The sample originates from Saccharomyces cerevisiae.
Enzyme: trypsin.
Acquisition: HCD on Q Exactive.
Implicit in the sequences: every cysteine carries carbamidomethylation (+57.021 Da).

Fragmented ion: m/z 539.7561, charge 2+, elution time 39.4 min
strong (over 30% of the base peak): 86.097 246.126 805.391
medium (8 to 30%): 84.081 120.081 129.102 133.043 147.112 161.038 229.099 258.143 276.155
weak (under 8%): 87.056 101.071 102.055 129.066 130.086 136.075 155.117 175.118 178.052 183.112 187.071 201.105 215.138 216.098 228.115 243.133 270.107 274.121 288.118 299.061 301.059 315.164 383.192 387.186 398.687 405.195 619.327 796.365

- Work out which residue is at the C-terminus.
  Lysine, written K.

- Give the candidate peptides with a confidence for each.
  CIGETLEEK
Certainty: 0.99
Could also be: none in contention

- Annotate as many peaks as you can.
  - 84.08: imm(K-NH3)
- 86.10: imm(L/I)
- 102.06: imm(E)
- 129.10: y1-H2O
- 130.09: y1-NH3
- 133.04: a1
- 147.11: y1
- 187.07: int. GE
- 215.14: int. TL
- 243.13: int. LE
- 246.13: a2
- 258.14: y2-H2O
- 270.11: int. GET-H2O
- 274.12: b2
- 276.16: y2
- 288.12: int. GET
- 387.19: y3-H2O
- 405.20: y3
- 619.33: y5
- 805.39: y7

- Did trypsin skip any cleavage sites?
  Zero missed sites.